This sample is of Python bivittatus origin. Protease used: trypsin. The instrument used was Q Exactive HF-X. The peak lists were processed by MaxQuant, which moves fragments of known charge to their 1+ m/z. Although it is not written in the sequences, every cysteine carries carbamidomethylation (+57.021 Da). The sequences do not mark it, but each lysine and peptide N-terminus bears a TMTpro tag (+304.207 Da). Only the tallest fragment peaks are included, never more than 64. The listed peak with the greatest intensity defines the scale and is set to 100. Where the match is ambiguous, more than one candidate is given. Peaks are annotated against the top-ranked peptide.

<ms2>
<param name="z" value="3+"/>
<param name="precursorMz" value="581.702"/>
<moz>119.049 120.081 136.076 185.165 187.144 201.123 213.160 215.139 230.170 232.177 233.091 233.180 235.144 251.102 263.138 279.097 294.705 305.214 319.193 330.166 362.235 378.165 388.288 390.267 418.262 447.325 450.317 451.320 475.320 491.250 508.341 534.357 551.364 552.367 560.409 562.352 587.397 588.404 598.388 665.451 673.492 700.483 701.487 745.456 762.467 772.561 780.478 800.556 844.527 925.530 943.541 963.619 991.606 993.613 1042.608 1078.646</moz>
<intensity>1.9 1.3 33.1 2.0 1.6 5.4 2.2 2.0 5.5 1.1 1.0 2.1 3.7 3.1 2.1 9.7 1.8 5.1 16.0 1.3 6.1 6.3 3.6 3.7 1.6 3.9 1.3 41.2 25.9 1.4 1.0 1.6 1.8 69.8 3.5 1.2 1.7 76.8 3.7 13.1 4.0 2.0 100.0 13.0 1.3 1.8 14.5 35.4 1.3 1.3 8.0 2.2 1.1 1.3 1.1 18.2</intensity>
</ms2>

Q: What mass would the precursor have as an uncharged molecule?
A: 1742.084 Da; that is (m/z − 1.00728) times 3.

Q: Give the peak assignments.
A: 451.320 [y1 +K]; 552.367 [y2 +T]; 665.451 [y3 +I]; 780.478 [y4 +D]; 943.541 [y5 +Y]; 1042.608 [y6 +V]; 362.235 [b1 +G]; 475.320 [b2 +I]; 588.404 [b3 +I]; 701.487 [b4 +L]; 800.556 [b5 +V]; 963.619 [b6 +Y]; 1078.646 [b7 +D]; 534.357 [y2-H2O]; 762.467 [y4-H2O]; 925.530 [y5-H2O]; 447.325 [a2]; 560.409 [a3]; 673.492 [a4]; 772.561 [a5]; 185.165 [LV-CO internal]; 187.144 [IT-CO internal]; 213.160 [LV internal]; 215.139 [IT internal]; 235.144 [VY-CO internal]; 251.102 [YD-CO internal]; 263.138 [VY internal]; 279.097 [YD internal]; 330.166 [DIT internal]; 378.165 [VYD internal]; 491.250 [LVYD internal]; 136.076 [immonium Y]; 305.214 [cleaved tag]

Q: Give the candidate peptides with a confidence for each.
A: GIILVYDITK (firm, 99%)

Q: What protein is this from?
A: Ras-related protein Rab-12 (RAB12, A0A9F2R9R8), residues 121 to 130.